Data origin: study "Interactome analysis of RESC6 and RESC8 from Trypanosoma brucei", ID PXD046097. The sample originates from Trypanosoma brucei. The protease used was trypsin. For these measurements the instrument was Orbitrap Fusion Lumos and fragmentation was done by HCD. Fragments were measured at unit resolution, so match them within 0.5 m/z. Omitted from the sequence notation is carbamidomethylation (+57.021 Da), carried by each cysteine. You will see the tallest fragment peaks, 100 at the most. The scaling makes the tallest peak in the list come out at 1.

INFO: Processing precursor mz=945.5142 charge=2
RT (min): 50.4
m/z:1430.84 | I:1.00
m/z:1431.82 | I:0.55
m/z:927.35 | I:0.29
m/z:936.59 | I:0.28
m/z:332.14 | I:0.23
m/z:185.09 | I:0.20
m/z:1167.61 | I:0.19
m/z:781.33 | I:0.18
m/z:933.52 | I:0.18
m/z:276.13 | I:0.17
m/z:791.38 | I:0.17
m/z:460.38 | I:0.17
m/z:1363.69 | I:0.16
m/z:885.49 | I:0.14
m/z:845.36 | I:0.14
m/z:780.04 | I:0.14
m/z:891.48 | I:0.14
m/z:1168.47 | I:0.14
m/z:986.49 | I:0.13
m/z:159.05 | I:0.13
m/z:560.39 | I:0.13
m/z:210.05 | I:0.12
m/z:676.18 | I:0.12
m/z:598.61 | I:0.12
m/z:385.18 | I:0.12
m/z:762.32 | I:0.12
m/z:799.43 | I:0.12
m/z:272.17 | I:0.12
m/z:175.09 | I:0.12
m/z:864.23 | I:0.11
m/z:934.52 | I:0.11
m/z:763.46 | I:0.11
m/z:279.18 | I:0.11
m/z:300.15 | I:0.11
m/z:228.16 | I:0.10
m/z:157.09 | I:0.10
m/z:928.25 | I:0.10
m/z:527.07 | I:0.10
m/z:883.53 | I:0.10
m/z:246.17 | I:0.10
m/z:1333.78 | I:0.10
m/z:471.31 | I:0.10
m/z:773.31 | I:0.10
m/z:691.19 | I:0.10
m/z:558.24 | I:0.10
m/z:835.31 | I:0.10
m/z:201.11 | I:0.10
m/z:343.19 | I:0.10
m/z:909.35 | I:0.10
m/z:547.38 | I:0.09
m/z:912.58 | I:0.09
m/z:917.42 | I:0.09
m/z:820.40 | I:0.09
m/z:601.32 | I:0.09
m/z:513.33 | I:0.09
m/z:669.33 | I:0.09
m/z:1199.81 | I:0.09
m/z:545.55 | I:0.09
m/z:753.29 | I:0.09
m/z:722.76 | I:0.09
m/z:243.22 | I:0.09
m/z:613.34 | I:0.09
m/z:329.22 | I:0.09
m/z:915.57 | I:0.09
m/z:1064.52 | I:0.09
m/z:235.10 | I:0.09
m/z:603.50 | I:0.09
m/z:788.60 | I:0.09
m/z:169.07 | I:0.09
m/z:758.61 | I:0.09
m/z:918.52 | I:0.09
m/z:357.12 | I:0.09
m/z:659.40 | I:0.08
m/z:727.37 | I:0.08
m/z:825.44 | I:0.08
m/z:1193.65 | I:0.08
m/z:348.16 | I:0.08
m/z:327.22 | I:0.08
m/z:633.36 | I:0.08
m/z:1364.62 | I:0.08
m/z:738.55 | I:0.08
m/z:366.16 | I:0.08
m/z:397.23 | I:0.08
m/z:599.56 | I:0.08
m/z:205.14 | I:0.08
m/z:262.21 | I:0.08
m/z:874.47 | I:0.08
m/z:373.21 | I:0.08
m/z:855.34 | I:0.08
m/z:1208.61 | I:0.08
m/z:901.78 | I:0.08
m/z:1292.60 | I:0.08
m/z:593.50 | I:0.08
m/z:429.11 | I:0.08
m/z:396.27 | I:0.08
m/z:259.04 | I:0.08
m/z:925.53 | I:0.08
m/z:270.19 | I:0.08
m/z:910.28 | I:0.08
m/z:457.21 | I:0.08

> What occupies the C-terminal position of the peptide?
Arginine, symbol R.

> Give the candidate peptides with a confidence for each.
SPFKPSFLTPENAVTVR [0.98]

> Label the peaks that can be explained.
- 175.09: y1
- 659.40: y6
- 885.49: y8
- 986.49: y9
- 1333.78: y12
- 1430.84: y13
- 780.04: y14^2
- 185.09: b2
- 332.14: b3
- 460.38: b4
- 791.38: b7
- 457.21: y4-17
- 773.31: b7-18
- 157.09: a2 or y1-18
- 936.59: prec-18^2
- 1431.82: y13 13C

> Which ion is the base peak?
m/z 1430.84 is labelled y13, which refers to the last 13 residues (PSFLTPENAVTVR), charge 1+.

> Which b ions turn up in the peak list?
b2, b3, b4 and b7.